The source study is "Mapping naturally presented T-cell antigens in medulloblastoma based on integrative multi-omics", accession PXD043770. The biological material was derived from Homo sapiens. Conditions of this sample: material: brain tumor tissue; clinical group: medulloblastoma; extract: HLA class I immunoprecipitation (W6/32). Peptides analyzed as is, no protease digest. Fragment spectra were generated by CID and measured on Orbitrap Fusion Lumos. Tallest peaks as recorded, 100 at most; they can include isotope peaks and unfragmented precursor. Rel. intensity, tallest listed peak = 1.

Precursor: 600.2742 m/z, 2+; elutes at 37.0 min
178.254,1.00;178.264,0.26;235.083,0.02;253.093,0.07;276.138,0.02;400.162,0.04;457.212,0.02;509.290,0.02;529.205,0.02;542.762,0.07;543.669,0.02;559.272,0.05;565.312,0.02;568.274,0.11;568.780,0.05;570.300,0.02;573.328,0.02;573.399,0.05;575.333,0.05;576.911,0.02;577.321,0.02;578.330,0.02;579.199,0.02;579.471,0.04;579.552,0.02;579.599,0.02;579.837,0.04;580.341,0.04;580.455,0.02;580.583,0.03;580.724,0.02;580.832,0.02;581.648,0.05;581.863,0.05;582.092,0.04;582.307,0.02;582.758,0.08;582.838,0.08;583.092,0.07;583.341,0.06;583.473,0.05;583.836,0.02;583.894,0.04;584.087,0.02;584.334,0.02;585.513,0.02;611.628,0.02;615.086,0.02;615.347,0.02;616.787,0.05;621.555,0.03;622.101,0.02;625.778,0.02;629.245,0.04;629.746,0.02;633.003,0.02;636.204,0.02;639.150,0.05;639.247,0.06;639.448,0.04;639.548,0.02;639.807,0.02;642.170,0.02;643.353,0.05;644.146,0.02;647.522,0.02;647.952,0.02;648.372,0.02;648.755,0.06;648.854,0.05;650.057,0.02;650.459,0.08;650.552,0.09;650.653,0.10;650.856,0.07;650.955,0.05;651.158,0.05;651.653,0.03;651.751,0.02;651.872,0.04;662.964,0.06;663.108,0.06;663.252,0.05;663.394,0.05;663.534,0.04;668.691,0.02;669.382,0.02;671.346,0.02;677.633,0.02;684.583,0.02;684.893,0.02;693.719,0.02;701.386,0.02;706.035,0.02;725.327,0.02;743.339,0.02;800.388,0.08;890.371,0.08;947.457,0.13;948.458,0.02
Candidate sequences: {"DHFETIM[+15.9949]KY": "fairly confident"}
PTMs: oxidation on M7
Monoisotopic mass: 1198.5329 Da
Error: +0.8 ppm
Matched intensity: 16%
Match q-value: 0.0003
Protein: Bifunctional glutamate/proline--tRNA ligase (EPRS1, P07814)
Location: 271-279
Measured neutral mass: 1198.534 Da
Explained peaks: 457.21 [y(3)]; 570.30 [y(4)]; 671.35 [y(5)]; 800.39 [y(6)]; 947.46 [y(7)]; 542.76 [y(8)^2+]; 253.09 [b(2)]; 400.16 [b(3)]; 529.21 [b(4)]; 743.34 [b(6)]; 890.37 [b(7)]; 235.08 [b(2)-18]; 725.33 [b(6)-18]; 568.27 [prec-64^2+]; 568.78 [prec-64^2+ isotope]; 948.46 [y(7) isotope]